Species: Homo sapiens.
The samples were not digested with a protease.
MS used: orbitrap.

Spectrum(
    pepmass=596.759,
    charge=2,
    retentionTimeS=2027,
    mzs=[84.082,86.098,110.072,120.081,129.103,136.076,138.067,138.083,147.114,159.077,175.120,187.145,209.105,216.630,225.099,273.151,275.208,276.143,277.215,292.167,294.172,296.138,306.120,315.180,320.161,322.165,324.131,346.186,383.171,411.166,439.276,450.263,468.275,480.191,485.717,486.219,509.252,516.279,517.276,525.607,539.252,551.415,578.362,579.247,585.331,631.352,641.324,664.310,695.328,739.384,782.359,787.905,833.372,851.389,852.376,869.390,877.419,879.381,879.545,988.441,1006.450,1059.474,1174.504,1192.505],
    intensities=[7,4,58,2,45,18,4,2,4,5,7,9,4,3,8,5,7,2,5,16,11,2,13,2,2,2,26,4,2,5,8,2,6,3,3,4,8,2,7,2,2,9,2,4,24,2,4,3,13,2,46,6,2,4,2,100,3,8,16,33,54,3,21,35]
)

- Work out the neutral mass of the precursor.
  Subtract 1.00728 from the m/z and multiply the result by 2: 1191.503 Da.

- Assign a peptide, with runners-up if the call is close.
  {"DAHSSWYNGR": "almost certain, 99%"}

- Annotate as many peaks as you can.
  - y1 +R, 175.120
- y3 +NG, 346.186
- y4 +Y, 509.252
- y5 +W, 695.328
- y6 +S, 782.359
- y7 +S, 869.390
- y8 +H, 1006.450
- y9++ +A, 539.252
- b3 +DAH, 324.131
- b4 +S, 411.166
- y6-NH3++, 383.171
- y7-H2O, 851.389
- y7-NH3, 852.376
- y8-H2O, 988.441
- y9-H2O, 1059.474
- b3-H2O, 306.120
- b5-H2O, 480.191
- a2, 159.077
- a3, 296.138
- int(AH), 209.105
- int(HS), 225.099
- imm H, 110.072
- imm Y, 136.076